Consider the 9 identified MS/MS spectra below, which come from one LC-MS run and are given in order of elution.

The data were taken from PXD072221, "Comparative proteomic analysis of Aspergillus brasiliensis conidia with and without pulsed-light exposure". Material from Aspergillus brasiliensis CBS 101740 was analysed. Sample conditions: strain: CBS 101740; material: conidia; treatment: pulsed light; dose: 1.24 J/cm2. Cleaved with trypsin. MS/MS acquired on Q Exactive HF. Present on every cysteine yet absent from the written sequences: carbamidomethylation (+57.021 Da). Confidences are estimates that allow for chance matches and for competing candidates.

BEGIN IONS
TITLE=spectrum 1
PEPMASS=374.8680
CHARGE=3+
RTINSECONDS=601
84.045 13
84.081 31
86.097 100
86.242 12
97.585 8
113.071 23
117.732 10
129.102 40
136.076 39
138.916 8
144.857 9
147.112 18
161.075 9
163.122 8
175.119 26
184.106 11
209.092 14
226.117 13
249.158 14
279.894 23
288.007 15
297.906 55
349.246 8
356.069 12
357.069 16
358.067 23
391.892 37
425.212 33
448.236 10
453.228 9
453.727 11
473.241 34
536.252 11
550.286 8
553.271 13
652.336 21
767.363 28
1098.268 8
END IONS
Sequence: LNKDVQSYR - 99%
Precursor mass error: -0.7 ppm
Cleavages seen: 6 of 8
Protein: 40S ribosomal protein S25 (ASPBRDRAFT_39634, A0A1L9US89)
Interpreted peaks: 86.097 = immonium L/I, 136.076 = immonium Y, 425.212 = y3, 84.081 = immonium K-NH3, 767.363 = y6, 175.119 = y1, 652.336 = y5, 84.045 = immonium Q-NH3, 553.271 = y4, 536.252 = y4-NH3, 448.236 = y7++

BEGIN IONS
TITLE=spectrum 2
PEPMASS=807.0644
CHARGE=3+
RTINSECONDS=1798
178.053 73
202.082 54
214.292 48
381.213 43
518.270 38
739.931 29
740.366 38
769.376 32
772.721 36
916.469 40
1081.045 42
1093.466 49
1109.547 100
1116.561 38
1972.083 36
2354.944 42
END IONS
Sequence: NSGGGSQFSRDPLNLENKHSFK - 90%
Precursor mass error: +1.5 ppm
Cleavages seen: 7 of 21
Protein: Ribosomal eL28/Mak16 domain-containing protein (ASPBRDRAFT_198802, A0A1L9UC31)
Interpreted peaks: 1109.547 = y20++, 202.082 = b2, 1093.466 = b11, 381.213 = y3, 1081.045 = y19++, 916.469 = y15++, 1116.561 = y9, 518.270 = y4

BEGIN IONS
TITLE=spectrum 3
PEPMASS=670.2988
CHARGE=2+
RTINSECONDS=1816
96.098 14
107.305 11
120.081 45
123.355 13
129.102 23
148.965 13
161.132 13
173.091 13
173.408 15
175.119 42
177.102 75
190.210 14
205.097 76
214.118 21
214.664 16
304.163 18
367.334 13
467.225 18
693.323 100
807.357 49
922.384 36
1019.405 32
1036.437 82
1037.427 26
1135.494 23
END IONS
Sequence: GFVNDNPEYER - 99%
Precursor mass error: -0.7 ppm
Cleavages seen: 8 of 10
Protein: 60S acidic ribosomal protein P0 (ASPBRDRAFT_120598, A0A1L9UU18)
Interpreted peaks: 693.323 = y5, 1036.437 = b9, 205.097 = b2, 177.102 = a2, 807.357 = y6, 120.081 = immonium F, 175.119 = y1, 922.384 = y7, 1019.405 = b9-NH3, 1135.494 = y9, 214.118 = VN internal, 304.163 = b3, 467.225 = y3

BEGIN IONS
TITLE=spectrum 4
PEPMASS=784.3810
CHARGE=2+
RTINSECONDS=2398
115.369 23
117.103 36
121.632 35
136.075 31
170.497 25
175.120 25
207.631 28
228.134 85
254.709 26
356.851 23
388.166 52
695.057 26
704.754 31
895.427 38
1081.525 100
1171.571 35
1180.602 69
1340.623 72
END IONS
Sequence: VQCVSVNEGSFVSR - 90%
Precursor mass error: +0.9 ppm
Cleavages seen: 5 of 13
Protein: Metal-dependent protein hydrolase (ASPBRDRAFT_121786, A0A1L9URD7)
Interpreted peaks: 1081.525 = y10, 228.134 = b2, 1340.623 = y12, 1180.602 = y11, 388.166 = b3, 895.427 = y8, 175.120 = y1

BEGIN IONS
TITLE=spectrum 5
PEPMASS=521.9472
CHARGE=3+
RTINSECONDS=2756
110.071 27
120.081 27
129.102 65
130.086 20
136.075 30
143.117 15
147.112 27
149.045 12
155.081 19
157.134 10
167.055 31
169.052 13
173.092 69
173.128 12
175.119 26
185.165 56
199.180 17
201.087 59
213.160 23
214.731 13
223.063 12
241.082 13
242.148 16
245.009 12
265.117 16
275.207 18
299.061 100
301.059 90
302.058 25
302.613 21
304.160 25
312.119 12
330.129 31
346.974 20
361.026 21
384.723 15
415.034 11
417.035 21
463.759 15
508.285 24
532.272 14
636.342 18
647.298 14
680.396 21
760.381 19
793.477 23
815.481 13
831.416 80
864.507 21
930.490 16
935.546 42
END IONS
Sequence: AEEEAVAAIEYIKK - 99%
Precursor mass error: +0.4 ppm
Cleavages seen: 8 of 13
Protein: Dihydrolipoyl dehydrogenase (ASPBRDRAFT_195411, A0A1L9UMB4)
Interpreted peaks: 173.092 = a2, 129.102 = y1-H2O, 201.087 = b2, 935.546 = y8, 330.129 = b3, 136.075 = immonium Y, 147.112 = y1, 793.477 = y6, 680.396 = y5, 864.507 = y7, 130.086 = y1-NH3, 275.207 = y2, 242.148 = AVA internal, 312.119 = b3-H2O

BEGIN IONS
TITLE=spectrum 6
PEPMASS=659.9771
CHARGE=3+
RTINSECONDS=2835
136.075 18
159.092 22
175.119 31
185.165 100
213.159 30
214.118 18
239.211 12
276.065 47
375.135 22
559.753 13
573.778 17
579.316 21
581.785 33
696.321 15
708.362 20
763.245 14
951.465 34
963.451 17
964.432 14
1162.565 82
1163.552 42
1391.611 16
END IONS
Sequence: VICDVNDPNGWEEFKR - 90%
Precursor mass error: +2.2 ppm
Cleavages seen: 7 of 15
Protein: Plasma membrane ATPase (ASPBRDRAFT_131155, A0A1L9UCL1)
Interpreted peaks: 185.165 = a2, 1162.565 = y9, 276.065 = CD internal, 951.465 = y7, 581.785 = y9++, 175.119 = y1, 213.159 = b2, 159.092 = immonium W, 579.316 = y4, 708.362 = y5, 214.118 = VN internal, 1391.611 = y11, 696.321 = y11++

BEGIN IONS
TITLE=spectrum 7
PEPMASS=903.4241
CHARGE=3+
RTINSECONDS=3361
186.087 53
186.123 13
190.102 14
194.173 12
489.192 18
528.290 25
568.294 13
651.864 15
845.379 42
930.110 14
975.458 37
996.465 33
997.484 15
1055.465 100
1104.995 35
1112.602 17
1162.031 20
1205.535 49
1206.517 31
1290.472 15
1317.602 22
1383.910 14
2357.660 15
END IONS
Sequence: ANISNVCFLSSAGCDLAERDQQPR - 90%
Precursor mass error: +2.3 ppm
Cleavages seen: 9 of 23
Protein: NmrA-like domain-containing protein (ASPBRDRAFT_208055, A0A1L9UF33)
Interpreted peaks: 1055.465 = y18++, 186.087 = b2, 1205.535 = y21++, 845.379 = y15++, 975.458 = y17++, 1104.995 = y19++, 528.290 = y4, 1162.031 = y20++, 1112.602 = y9

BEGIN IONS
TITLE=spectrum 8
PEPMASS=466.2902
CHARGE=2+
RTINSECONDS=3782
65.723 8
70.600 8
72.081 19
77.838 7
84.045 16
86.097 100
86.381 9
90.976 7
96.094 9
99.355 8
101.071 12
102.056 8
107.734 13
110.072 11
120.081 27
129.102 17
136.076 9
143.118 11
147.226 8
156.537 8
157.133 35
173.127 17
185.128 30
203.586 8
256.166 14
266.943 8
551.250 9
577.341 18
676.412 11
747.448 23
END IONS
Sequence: ALAVAAFLR - 90%
Precursor mass error: +0.8 ppm
Cleavages seen: 3 of 8
Protein: Translocation protein SEC62 (ASPBRDRAFT_39071, A0A1L9UYC6)
Interpreted peaks: 86.097 = immonium L/I, 157.133 = a2, 185.128 = b2, 120.081 = immonium F, 747.448 = y7, 72.081 = immonium V, 577.341 = y5, 256.166 = b3, 676.412 = y6

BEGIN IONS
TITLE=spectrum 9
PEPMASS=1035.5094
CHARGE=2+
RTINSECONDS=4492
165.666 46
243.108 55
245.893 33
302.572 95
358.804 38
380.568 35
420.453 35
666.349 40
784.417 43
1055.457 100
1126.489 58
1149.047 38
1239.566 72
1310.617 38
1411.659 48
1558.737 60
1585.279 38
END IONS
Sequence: GLNQVFTALAGSDANETAYK - 90%
Precursor mass error: -1.1 ppm
Cleavages seen: 6 of 19
Protein: 4-aminobutyrate aminotransferase (ASPBRDRAFT_133004, A0A1L9UAE8)
Interpreted peaks: 1055.457 = y10, 1239.566 = y12, 1558.737 = y15, 1126.489 = y11, 243.108 = NQ internal, 1411.659 = y14, 1310.617 = y13